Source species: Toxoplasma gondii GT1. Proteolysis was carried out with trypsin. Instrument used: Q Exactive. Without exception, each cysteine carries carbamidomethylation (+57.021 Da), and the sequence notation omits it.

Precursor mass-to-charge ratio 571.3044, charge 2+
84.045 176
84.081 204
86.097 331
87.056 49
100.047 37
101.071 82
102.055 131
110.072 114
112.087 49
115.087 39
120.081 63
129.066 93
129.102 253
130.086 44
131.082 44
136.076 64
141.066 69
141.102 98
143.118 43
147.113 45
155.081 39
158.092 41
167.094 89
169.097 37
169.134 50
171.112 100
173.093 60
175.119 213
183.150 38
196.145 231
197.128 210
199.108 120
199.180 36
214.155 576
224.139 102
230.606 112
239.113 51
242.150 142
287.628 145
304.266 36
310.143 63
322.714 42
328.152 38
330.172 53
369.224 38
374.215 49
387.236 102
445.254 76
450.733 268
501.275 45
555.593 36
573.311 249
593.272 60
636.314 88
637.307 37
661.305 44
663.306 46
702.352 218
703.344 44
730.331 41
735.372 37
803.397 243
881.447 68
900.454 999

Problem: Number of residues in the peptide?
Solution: 12 residues.

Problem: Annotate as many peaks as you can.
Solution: 900.454 (y10), 214.155 (a2), 86.097 (immonium L/I), 450.733 (y10 2+), 573.311 (y7), 803.397 (y9), 702.352 (y8), 175.119 (y1), 84.045 (immonium E-H2O), 242.150 (b2), 102.055 (immonium E), 199.108 (internal-PT), 224.139 (b2-H2O), 171.112 (internal-PT-CO), 129.066 (internal-GA), 101.071 (a1), 445.254 (y5), 112.087 (immonium R-NH3), 374.215 (y4), 158.092 (y1-NH3), 328.152 (internal-PTE)

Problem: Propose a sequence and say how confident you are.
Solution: QIPTEGAAGAAR
Confidence: 99%

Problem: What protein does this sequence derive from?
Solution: START-2 domain protein (TGGT1_252430, S7W2M0), residues 142 to 153.

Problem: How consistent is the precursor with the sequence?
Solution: Error +4.8 ppm vs. calculated m/z 571.3016.